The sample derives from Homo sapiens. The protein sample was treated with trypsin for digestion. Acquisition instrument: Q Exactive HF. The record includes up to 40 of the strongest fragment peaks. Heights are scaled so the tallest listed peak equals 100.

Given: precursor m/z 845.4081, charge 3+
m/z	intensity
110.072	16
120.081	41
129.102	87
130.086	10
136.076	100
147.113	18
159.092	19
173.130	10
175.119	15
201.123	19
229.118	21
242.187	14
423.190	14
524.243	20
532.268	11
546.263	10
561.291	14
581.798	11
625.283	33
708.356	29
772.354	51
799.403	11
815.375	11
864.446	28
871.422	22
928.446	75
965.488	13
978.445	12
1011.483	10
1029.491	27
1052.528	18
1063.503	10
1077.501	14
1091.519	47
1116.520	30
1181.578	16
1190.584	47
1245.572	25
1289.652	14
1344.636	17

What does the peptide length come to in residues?
23 residues.

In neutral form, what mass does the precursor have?
2533.202 Da, i.e. (m/z − 1.00728) × 3.

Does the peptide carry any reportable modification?
Yes. What should be reported: oxidation on M21.

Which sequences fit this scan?
IKWGDAGAEYVVESTGVFTTM[+15.9949]EK
Reliability: confident

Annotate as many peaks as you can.
imm(F) (120.081), y1-H2O (129.102), y1-NH3 (130.086), imm(Y) (136.076), y1 (147.113), imm(W) (159.092), int. VE-CO (201.123), int. VE (229.118), b2 (242.187), y3 (423.190), y4 (524.243), b10²⁺ (546.263), y5-CH4SO (561.291), y5 (625.283), y6-CH4SO (708.356), y6 (772.354), b8 (799.403), y8-CH4SO (864.446), y7 (871.422), b9 (928.446), y9-CH4SO (965.488), y9-H2O (1011.483), y9 (1029.491), y10-CH4SO (1052.528), b10 (1091.519), y10 (1116.520), b11 (1190.584), y11 (1245.572), b12 (1289.652), y12 (1344.636)